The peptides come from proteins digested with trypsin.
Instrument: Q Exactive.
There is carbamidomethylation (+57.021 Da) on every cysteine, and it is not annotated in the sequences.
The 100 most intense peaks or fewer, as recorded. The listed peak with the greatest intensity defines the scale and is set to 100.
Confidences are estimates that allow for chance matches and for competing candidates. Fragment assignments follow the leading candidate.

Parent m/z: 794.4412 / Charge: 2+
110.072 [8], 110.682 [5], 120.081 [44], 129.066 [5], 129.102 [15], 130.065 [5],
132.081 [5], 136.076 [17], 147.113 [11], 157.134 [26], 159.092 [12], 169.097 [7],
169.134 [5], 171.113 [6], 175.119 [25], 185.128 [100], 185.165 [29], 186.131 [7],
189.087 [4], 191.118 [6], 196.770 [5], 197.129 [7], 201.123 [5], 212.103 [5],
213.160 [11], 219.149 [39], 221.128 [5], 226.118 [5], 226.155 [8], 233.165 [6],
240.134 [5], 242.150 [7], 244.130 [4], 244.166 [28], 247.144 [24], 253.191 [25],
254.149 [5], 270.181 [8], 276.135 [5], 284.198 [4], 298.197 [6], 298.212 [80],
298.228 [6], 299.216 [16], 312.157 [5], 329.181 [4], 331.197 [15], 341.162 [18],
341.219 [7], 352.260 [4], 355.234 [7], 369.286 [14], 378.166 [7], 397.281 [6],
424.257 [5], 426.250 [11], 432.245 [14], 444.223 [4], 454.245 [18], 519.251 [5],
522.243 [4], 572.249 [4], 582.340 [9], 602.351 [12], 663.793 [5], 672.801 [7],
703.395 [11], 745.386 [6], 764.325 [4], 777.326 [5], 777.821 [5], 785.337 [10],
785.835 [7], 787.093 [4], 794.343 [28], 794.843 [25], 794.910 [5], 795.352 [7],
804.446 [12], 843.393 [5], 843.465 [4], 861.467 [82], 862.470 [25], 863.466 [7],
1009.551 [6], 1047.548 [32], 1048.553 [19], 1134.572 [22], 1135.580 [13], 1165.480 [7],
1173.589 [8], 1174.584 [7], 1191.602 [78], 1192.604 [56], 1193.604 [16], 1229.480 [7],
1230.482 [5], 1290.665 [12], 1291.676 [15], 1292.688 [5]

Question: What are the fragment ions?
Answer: b2 (185.128); y9 (861.467); b3 (298.212); y12 (1191.602); y12 13C (1192.604); y10 (1047.548); internal-LV-CO (185.165); y2 (244.166); a2 (157.134); y9 13C (862.470); y11 (1134.572); y10 13C (1048.553); y12 13C2 (1193.604); b3 13C (299.216); y3 (331.197); y13 13C (1291.676); y1-H2O (129.102); y4 (432.245); a4 (369.286); y11 13C (1135.580); y6 (602.351); y8 (804.446); W immonium (159.092); y13 (1290.665); y1 (147.113); internal-LV (213.160); y7 (703.395); internal-LVG (270.181); y12-H2O (1173.589); y2-H2O (226.155); y12-H2O 13C (1174.584); b2 13C (186.131); y9 13C2 (863.466); internal-ALVG (341.219); internal-GL (171.113); b4 (397.281); y13 13C2 (1292.688); internal-VGS-H2O (226.118); internal-TS (189.087); y9-H2O (843.465); internal-ALV (284.198); internal-VGS (244.130)

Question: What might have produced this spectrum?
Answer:
1. LALVGSWGTTGLTSPK: near certain

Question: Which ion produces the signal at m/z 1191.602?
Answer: The ion observed at m/z 1191.602 is y12. It represents the last 12 residues (GSWGTTGLTSPK), charge 1+.

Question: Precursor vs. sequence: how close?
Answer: The m/z calculates to 794.4407, so the error is +0.7 ppm.